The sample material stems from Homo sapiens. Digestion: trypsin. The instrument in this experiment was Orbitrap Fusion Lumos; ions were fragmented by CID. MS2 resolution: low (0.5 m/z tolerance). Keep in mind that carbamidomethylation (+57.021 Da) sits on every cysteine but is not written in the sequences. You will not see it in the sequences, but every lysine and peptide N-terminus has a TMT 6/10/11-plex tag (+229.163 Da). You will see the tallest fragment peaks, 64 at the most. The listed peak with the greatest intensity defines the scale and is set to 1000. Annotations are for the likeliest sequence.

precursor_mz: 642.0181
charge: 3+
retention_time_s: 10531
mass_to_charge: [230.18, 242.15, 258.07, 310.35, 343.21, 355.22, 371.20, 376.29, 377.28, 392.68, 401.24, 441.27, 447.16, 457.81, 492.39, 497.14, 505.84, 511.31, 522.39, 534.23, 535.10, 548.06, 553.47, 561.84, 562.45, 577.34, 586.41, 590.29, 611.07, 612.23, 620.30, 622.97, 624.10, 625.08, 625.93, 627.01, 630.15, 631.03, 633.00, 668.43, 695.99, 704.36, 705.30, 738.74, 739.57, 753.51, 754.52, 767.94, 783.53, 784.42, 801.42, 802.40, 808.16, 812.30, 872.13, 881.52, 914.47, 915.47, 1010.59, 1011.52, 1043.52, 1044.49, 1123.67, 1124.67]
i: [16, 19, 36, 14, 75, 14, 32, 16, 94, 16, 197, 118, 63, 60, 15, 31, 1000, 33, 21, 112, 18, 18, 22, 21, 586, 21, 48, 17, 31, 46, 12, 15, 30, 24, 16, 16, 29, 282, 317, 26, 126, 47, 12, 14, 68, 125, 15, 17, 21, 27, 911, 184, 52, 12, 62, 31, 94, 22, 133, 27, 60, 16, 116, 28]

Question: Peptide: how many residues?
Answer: Residue count: 15.

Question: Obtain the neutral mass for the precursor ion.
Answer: First m/z − 1.00728, then × 3: 1923.032 Da.

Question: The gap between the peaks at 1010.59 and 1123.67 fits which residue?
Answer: The residue mass of leucine or isoleucine (L/I) is 113.08, which matches the gap of 113.08.

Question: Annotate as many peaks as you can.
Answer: y3 at 447.16 | y4 at 534.23 | y6 at 704.36 | y7 at 801.42 | y7^2 at 401.24 | y8 at 914.47 | y8^2 at 457.81 | y9 at 1043.52 | y9^2 at 522.39 | y10^2 at 586.41 | b1 at 343.21 | b3 at 511.31 | b5 at 753.51 | b5^2 at 377.28 | b6 at 881.52 | b6^2 at 441.27 | b7 at 1010.59 | b7^2 at 505.84 | b8 at 1123.67 | b8^2 at 562.45 | b9^2 at 611.07 | b11^2 at 695.99 | b12^2 at 739.57 | b13^2 at 808.16 | b14^2 at 872.13 | y10-H2O^2 at 577.34 | b8-H2O^2 at 553.47 | y4 isotope at 535.10 | y6 isotope at 705.30 | b5 isotope at 754.52 | y7 isotope at 802.40 | y8 isotope at 915.47 | b7 isotope at 1011.52 | y9 isotope at 1044.49 | b8 isotope at 1124.67

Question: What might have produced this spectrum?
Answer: {"LPAELQELPGLSHQY": "high"}

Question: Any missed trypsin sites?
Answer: Zero.